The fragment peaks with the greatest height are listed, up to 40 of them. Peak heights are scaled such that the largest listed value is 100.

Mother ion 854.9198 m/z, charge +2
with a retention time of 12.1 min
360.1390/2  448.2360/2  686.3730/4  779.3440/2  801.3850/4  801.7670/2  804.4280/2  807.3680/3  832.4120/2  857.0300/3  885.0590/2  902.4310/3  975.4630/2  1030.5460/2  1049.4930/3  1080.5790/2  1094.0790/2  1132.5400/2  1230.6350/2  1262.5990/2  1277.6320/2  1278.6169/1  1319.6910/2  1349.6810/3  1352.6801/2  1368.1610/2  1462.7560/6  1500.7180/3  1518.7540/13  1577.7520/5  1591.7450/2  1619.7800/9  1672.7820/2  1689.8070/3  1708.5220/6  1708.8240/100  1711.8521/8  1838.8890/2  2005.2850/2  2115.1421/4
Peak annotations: internal TEE at 360.14, y4 at 448.24, b14-H2O²⁺ at 801.39, y7 at 807.37, y8-H2O at 902.43, y9 at 1049.49, b10 at 1132.54, y11-H2O at 1230.64, y12 at 1349.68, y13 at 1462.76, b13-H2O at 1500.72, b13 at 1518.75, y14 at 1577.75, b14 at 1619.78, precursor at 1708.82
Hits: {"MDLTAKELTEEKETA": "almost certain"}
Modifications: none
Elemental formula: C71H121N17O29S
Calculated mass: 1707.8237 Da
Intensity explained: 71%
Bond coverage: 9 of 14
Observed mass: 1707.825 Da

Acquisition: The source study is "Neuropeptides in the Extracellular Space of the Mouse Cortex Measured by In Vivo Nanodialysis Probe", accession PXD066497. Derived from Mus musculus. The peptides went into the measurement without being digested by a protease. Source instrument: timsTOF Pro.